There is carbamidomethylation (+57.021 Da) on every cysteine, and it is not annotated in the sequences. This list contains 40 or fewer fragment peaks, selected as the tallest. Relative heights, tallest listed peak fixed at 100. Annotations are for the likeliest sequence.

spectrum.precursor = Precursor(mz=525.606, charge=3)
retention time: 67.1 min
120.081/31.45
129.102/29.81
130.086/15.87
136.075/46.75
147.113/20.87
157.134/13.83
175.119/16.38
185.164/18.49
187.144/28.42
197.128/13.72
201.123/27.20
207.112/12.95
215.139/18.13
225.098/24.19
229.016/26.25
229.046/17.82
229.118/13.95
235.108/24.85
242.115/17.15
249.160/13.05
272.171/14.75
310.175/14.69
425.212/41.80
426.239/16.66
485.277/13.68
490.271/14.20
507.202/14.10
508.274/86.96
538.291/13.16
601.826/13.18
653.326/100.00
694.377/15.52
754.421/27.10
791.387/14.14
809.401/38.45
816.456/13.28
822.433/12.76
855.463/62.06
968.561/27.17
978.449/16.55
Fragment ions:
ion	m/z
y1 +K	147.113
y2 +Y	310.175
y4 +PT	508.274
y6 +SV	694.377
y7 +D	809.401
b2 +HS	225.098
b4 +SL	425.212
b5 +I	538.291
b6 +D	653.326
y1-H2O	129.102
y1-NH3	130.086
y4-H2O	490.271
y7-H2O	791.387
internal VP	197.128
internal SL	201.123
internal ID	229.118
imm Y	136.075
Candidates:
1. HSSLIDIDSVPTYK, probability 99%
Modified residues: none
Chemical formula: C70H111N17O24
Monoisotopic mass: 1573.7988 Da
Backbone bonds with an ion: 9 of 13
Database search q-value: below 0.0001
Organism: Homo sapiens
Order taken from the database: H1-S2, S3-L4, S9-V10, P11-T12

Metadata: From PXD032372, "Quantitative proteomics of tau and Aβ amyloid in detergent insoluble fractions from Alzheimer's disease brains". The biological source of the sample is Homo sapiens. Sample conditions: material: frontal cortex; clinical group: Alzheimer's disease. The protease used was trypsin. Instrument used: Orbitrap Eclipse. Fragmentation used: HCD.